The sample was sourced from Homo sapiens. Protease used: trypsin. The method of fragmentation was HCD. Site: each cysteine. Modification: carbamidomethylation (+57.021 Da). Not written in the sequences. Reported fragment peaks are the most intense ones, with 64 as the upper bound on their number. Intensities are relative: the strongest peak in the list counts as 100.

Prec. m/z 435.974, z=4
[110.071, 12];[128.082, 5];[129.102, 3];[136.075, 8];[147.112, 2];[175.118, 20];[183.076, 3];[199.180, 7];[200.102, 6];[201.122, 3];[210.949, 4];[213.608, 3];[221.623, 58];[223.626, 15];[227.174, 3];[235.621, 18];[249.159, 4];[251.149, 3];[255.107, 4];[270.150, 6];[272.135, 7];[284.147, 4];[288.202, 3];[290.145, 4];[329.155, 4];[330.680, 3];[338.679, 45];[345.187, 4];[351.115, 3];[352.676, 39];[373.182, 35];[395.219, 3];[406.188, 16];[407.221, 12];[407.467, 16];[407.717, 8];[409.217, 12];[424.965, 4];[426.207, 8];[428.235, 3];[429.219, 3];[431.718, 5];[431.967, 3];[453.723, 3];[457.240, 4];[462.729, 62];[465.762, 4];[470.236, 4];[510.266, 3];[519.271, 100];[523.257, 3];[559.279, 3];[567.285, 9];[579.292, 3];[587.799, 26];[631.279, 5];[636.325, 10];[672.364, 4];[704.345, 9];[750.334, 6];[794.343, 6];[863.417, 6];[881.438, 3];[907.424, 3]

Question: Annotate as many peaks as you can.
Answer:
110.071  imm. H
136.075  imm. Y
175.118  y1
199.180  LL-CO internal
223.626  y3²⁺
227.174  LL internal
235.621  b4²⁺
251.149  HL internal
255.107  b2-NH3
272.135  b2
284.147  b5²⁺
290.145  y2
345.187  a3
352.676  b6²⁺
373.182  b3
406.188  y6²⁺
409.217  b7²⁺
428.235  y3-H2O
429.219  y3-NH3
431.718  precursor-NH3⁴⁺
431.967  precursor-NH3⁴⁺+i
453.723  y7-H2O²⁺
462.729  y7²⁺
465.762  b8²⁺
470.236  b4
510.266  y8-H2O²⁺
519.271  y8²⁺
567.285  b5
579.292  y9-NH3²⁺
587.799  y9²⁺
631.279  y5-NH3
636.325  y10²⁺
704.345  b6
794.343  y6-NH3
907.424  y7-NH3

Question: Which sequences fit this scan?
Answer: DRTPPHLLYSDRDR (confident, 99%)

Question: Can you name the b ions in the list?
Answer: b2, b3, b4, b5, b6, b7 and b8.

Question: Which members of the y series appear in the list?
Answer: y1, y2, y3, y6, y7, y8, y9 and y10.